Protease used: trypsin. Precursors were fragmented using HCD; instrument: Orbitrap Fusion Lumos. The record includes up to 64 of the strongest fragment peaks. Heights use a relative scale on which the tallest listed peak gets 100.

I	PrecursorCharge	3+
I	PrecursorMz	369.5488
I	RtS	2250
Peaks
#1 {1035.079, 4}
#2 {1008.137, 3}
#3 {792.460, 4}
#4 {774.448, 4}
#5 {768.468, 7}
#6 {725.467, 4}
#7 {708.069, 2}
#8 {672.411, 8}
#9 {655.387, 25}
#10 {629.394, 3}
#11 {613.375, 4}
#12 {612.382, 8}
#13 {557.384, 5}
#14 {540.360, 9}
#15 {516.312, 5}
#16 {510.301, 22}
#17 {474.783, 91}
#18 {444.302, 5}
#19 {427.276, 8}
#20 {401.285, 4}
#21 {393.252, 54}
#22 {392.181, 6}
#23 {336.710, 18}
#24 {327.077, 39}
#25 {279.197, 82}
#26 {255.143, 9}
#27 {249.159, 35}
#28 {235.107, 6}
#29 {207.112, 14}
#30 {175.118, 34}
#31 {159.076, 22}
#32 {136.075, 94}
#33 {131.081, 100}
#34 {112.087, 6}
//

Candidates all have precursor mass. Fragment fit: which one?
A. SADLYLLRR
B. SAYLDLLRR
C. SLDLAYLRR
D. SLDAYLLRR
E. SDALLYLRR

SAYLDLLRR, option B. Matching the b and y ions to the spectrum gives 7 for A, 10 for B, 3 for C, 5 for D and 3 for E.

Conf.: firm, 99%
Peak assignments: {"Imm-R-NH3": 112.09, "a2": 131.08, "Imm-Y": 136.08, "b2": 159.08, "y1": 175.12, "int. AY-CO": 207.11, "int. AY": 235.11, "y4++": 279.20, "y5++": 336.71, "int. YLD": 392.18, "y6++": 393.25, "y3-NH3": 427.28, "y3": 444.30, "y7++": 474.78, "y8++": 510.30, "y4-NH3": 540.36, "y4": 557.38, "y5-NH3": 655.39, "y5": 672.41, "y6-NH3": 768.47}